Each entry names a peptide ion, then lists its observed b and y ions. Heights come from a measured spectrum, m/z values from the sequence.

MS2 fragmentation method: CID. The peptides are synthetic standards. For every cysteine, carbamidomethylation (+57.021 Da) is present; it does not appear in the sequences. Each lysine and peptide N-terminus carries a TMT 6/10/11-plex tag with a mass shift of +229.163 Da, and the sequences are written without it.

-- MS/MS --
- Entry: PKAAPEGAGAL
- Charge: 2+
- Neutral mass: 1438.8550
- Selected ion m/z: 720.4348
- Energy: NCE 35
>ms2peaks
388.219[1] = y5;
462.308[1] = b5(2+);
526.829[23] = b6(2+);
555.340[11] = b7(2+);
590.858[32] = b8(2+);
614.314[16] = y7;
619.369[62] = b9(2+);
654.887[100] = b10(2+);
684.481[4] = b2;
685.352[5] = y8;
755.518[5] = b3;
756.389[2] = y9;
826.555[23] = b4;
1052.651[3] = b6;
1180.709[1] = b8

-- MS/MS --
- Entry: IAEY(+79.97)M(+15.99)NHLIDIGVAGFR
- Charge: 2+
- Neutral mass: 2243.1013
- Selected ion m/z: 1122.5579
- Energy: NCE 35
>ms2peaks
343.254[7] = b1;
379.209[6] = y3;
414.291[10] = b2;
450.246[7] = y4;
474.269[3] = y9(2+);
530.811[7] = y10(2+);
543.334[9] = b3;
549.314[4] = y5;
606.336[25] = y6;
649.296[1] = b8(2+);
656.362[3] = y12(2+);
705.838[4] = b9(2+);
719.420[100] = y7;
729.880[3] = y13(2+);
763.352[2] = b10(2+);
786.364[8] = b4;
834.447[40] = y8;
848.404[4] = b12(2+);
851.395[2] = y14(2+);
897.939[5] = b13(2+);
933.399[8] = b5;
947.531[21] = y9;
951.434[11] = y16(2+);
961.968[3] = b15(2+);
1035.502[6] = b16(2+);
1047.442[35] = b6;
1060.615[24] = y10;
1184.501[9] = b7;
1197.674[14] = y11;
1297.585[9] = b8;
1311.717[8] = y12;
1410.669[23] = b9;
1458.752[3] = y13;
1525.696[51] = b10;
1638.780[15] = b11;
1695.802[3] = b12;
1701.782[5] = y14;
1794.870[4] = b13;
1830.824[2] = y15;
1865.907[3] = b14;
1901.862[9] = y16

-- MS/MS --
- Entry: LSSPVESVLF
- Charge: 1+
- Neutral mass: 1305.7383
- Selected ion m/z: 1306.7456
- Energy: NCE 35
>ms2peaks
430.286[5] = b2;
517.318[16] = b3;
713.440[18] = b5;
790.435[3] = y7;
842.482[51] = b6;
929.514[54] = b7;
1028.583[86] = b8;
1141.667[100] = b9

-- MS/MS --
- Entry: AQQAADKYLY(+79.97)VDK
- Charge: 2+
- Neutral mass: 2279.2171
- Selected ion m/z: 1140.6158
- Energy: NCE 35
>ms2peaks
376.276[32] = y1;
429.266[4] = b2;
491.303[6] = y2;
555.278[6] = y6(2+);
557.324[15] = b3;
586.345[1] = b7(2+);
590.371[10] = y3;
628.362[8] = b4;
667.877[5] = b8(2+);
699.399[8] = b5;
724.419[3] = b9(2+);
733.907[10] = y7(2+);
791.420[12] = y8(2+);
814.426[100] = b6;
826.939[5] = y9(2+);
833.401[13] = y4;
845.934[10] = b10(2+);
862.457[2] = y10(2+);
895.468[11] = b11(2+);
926.487[7] = y11(2+);
946.485[10] = y5;
952.982[36] = b12(2+);
990.516[4] = y12(2+);
1109.548[73] = y6;
1171.684[14] = b7;
1334.747[9] = b8;
1447.831[15] = b9;
1466.806[48] = y7;
1581.833[9] = y8;
1652.870[3] = y9;
1690.861[5] = b10;
1723.907[5] = y10;
1789.929[9] = b11;
1904.956[31] = b12

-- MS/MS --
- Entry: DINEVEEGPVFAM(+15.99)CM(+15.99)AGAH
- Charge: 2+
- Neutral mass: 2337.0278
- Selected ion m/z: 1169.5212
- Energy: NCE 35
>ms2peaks
345.197[7] = b1;
355.172[1] = y4;
458.281[6] = b2;
502.208[1] = y5;
514.193[3] = y9(2+);
563.728[2] = y10(2+);
572.324[7] = b3;
640.765[1] = y12(2+);
662.238[5] = y6;
701.367[23] = b4;
705.286[1] = y13(2+);
769.807[3] = y14(2+);
800.435[21] = b5;
809.274[7] = y7;
819.341[3] = y15(2+);
880.311[11] = y8;
883.863[4] = y16(2+);
929.478[21] = b6;
997.426[7] = y18(2+);
1027.379[21] = y9;
1058.520[64] = b7;
1115.542[100] = b8;
1126.448[38] = y10;
1212.595[6] = b9;
1223.501[6] = y11;
1280.522[22] = y12;
1311.663[38] = b10;
1409.565[8] = y13;
1458.731[26] = b11;
1529.769[16] = b12;
1538.607[6] = y14;
1637.676[6] = y15;
1676.804[5] = b13;
1836.835[4] = b14;
1880.761[1] = y17;
1983.870[2] = b15

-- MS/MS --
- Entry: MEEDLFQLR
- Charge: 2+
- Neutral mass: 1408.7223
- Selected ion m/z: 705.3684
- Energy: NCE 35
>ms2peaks
288.203[2] = y2;
361.211[7] = b1;
416.262[2] = y3;
490.253[14] = b2;
563.330[5] = y4;
619.296[11] = b3;
676.414[99] = y5;
734.323[100] = b4;
791.441[12] = y6;
847.407[29] = b5;
920.484[13] = y7;
994.475[18] = b6;
1049.526[13] = y8;
1122.534[17] = b7;
1235.618[9] = b8

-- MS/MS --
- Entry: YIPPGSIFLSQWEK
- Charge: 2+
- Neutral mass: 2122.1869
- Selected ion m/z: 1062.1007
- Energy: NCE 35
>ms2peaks
376.276[5] = y1;
393.234[30] = b1;
505.318[6] = y2;
506.318[51] = b2;
603.370[2] = b3;
691.398[9] = y3;
712.393[3] = y10(2+);
757.445[1] = b5;
760.919[4] = y11(2+);
809.446[95] = y12(2+);
819.456[4] = y4;
844.477[3] = b6;
865.988[4] = y13(2+);
906.488[17] = y5;
957.561[3] = b7;
1019.572[10] = y6;
1104.629[3] = b8;
1166.641[14] = y7;
1217.713[4] = b9;
1279.725[4] = y8;
1304.745[2] = b10;
1366.757[3] = y9;
1423.778[10] = y10;
1432.804[2] = b11;
1520.831[12] = y11;
1617.884[100] = y12;
1618.883[73] = b12;
1730.968[6] = y13;
1747.926[4] = b13

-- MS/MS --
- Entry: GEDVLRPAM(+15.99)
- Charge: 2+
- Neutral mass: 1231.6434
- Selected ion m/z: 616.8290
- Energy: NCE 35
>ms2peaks
237.090[2] = y2;
287.192[1] = b1;
334.143[10] = y3;
409.215[2] = y7(2+);
416.234[8] = b2;
450.261[44] = b6(2+);
473.737[1] = y8(2+);
490.244[4] = y4;
531.261[100] = b3;
534.306[32] = b8(2+);
630.330[8] = b4;
702.397[65] = y6;
743.414[10] = b5;
817.424[7] = y7;
899.515[9] = b6;
946.466[2] = y8